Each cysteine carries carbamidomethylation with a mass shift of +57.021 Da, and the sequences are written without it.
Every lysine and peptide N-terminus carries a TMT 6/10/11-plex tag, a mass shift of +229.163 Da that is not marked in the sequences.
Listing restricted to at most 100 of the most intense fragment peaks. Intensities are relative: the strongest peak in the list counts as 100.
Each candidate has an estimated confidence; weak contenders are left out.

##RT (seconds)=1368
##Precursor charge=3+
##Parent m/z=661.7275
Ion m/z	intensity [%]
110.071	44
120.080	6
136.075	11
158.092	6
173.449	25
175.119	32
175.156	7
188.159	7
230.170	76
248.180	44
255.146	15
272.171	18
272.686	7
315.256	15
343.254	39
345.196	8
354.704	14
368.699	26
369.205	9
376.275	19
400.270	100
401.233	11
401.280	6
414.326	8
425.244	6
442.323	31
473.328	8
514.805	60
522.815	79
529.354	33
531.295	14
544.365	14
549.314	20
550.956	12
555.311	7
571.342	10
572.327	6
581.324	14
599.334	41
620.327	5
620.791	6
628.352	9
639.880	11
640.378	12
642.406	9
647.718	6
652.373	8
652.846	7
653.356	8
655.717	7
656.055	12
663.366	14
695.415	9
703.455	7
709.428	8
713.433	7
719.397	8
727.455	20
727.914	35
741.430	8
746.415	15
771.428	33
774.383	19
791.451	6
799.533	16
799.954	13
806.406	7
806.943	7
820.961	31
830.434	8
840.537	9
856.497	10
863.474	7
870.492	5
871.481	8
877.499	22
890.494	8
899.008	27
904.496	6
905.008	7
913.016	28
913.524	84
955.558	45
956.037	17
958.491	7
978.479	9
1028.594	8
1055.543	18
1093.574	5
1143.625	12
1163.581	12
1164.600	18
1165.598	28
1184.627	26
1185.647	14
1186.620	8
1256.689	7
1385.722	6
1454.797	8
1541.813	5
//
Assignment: LVSPTIDNDGKLPR
Probability correct: 0.99
PTMs: only the fixed ones | Formula: C82[13C]8H153N21[15N]2O26 | Calculated monoisotopic mass: 1982.1566 Da | Share of listed intensity explained: 42% | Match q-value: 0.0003 | Protein match: PEBP (Phosphatidylethanolamine-binding protein) family protein (At5g01300, Q9M042) | Position in protein: 8-21 | Order not shown by the fragments: P4-T5, N8-D9, G10-K11
Marked peaks: {"400.270": "y5++", "230.170": "whole tag", "514.805": "y7++", "955.558": "b7", "343.254": "b1", "727.914": "y11++", "529.354": "b3", "771.428": "y12++", "175.119": "y1", "820.961": "y13++", "442.323": "b2", "1184.627": "b9", "727.455": "b5", "272.171": "y2", "799.533": "y5", "255.146": "y2-NH3", "315.256": "a1", "799.954": "b11++", "656.055": "precursor-NH3+++", "1143.625": "y8", "856.497": "b12++", "840.537": "b6", "719.397": "y11-NH3++", "414.326": "a2", "1028.594": "y7", "1454.797": "y11", "655.717": "precursor-H2O+++", "158.092": "y1-NH3", "572.327": "y8++", "791.451": "b11-NH3++"}

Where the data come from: Source species: Arabidopsis thaliana. The sample: material: seedling. Enzyme: trypsin. Instrument and fragmentation method: Q Exactive, HCD.